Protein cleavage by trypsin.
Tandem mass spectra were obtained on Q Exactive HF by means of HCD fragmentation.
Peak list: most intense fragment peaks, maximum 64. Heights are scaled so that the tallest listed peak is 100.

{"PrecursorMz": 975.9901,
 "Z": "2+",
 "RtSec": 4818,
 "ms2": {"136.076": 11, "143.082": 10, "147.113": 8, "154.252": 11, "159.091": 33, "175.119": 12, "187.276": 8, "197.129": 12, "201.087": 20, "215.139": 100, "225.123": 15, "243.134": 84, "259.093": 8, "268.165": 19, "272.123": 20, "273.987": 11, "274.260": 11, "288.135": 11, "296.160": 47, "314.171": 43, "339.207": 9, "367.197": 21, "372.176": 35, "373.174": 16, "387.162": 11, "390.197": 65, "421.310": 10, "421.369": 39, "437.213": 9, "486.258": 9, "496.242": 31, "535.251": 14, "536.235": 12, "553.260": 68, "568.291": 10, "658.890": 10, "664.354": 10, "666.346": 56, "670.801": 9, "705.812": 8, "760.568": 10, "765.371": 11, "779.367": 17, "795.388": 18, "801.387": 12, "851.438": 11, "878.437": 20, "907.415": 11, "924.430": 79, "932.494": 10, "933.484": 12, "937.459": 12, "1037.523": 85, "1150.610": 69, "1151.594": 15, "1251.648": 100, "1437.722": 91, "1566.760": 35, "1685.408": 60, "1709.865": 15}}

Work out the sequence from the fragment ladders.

The precursor, m/z 975.9901 with charge state 2+, has neutral mass 1949.966 Da.

y ladder, read from the C-terminal end, beginning with water plus a proton (19.018):
y1 147.113: +128.095 = K
y3 390.197: +243.084 = perhaps D + Q, or E + N, or G + W (order unknown)
y4 553.260: +163.063 = Y
y5 666.346: +113.086 = L/I
y6 795.388: +129.042 = E
y7 924.430: +129.042 = E
y8 1037.523: +113.093 = L/I
y9 1150.610: +113.087 = L/I
y10 1251.648: +101.038 = T
y11 1437.722: +186.074 = W
y12 1566.760: +129.038 = E
Subtract the last y ion from the whole peptide (MH+): 384.21 = unidentified residues

Starting from a proton (1.007), the b series reads from the N-terminus:
b2 243.134: +242.127 = perhaps E + L/I, or K + N (order unknown)
b3 314.171: +71.037 = A
b? 801.387: +487.216 = unidentified residues

The complement of y 1566.760 lies 71.05 from b 314.171: A

Result: <gap 242.127>AAEWTLLEELY<gap 243.084>K, incomplete where a mass is shown. Leu and Ile weigh the same, so both are written L.

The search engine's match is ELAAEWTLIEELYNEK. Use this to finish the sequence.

242.127 Da is EL, whose residues add up to 242.127.
243.084 Da is NE, whose residues add up to 243.086.
Total: 1949.962 Da calculated, 1949.966 Da from the precursor.

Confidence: 0.99
Fragment matches: a2 (215.139), y10 (1251.648), y11 (1437.722), y8 (1037.523), b2 (243.134), y7 (924.430), y9 (1150.610), y4 (553.260), y3 (390.197), y5 (666.346), b3-H2O (296.160), b3 (314.171), internal IEE (372.176), y12 (1566.760), imm W (159.091), b5-H2O (496.242), b4-H2O (367.197), internal AE (201.087), internal AAE (272.123), y6 (795.388), y3-NH3 (373.174), b2-H2O (225.123), y4-H2O (535.251), b7 (801.387), y4-NH3 (536.235), internal WT (288.135), imm Y (136.076), y7-NH3 (907.415), internal AA (143.082), y1 (147.113), internal EE (259.093)